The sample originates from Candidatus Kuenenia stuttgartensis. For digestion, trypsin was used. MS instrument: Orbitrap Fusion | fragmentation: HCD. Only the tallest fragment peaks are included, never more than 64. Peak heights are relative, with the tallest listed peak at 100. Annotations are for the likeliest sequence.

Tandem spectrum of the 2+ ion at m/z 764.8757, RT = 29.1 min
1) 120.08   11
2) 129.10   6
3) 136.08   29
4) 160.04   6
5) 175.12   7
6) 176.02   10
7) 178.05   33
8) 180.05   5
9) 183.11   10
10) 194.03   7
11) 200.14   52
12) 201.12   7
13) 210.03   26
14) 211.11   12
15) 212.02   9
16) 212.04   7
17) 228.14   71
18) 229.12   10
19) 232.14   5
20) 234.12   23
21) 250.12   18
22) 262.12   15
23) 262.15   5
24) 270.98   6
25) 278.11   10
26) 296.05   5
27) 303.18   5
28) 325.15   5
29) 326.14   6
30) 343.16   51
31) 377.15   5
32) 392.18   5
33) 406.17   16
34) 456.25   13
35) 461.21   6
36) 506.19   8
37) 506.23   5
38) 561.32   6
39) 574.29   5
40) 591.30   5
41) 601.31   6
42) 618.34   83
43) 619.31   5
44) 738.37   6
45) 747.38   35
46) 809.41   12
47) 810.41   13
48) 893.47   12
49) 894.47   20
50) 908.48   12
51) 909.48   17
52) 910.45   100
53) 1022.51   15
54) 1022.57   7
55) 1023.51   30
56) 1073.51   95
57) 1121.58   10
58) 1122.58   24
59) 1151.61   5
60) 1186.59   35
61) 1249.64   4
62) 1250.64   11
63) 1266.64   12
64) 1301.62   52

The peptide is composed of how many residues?
It has 13 residues.

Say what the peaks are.
imm F	120.08
imm Y	136.08
y1	175.12
a2	200.14
int. LD-CO	201.12
b2-NH3	211.11
b2	228.14
int. LD	229.12
y2	232.14
y3	303.18
b3-H2O	325.15
b3-NH3	326.14
b3	343.16
int. DLY	392.18
b4	456.25
y6-NH3	601.31
y6	618.34
b5	619.31
y7	747.38
y8	910.45
y9	1073.51
y10	1186.59
y11	1301.62

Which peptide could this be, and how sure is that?
NLDLYYEPFAAGR (confidence 0.99)
Probable co-eluting peptide: NFDEIVAFSEVEK, 2+, precursor 763.87. Ions: b2 262.12, b3 377.15, b4 506.19, y5 591.30, y6 738.37, y7 809.41, y8 908.48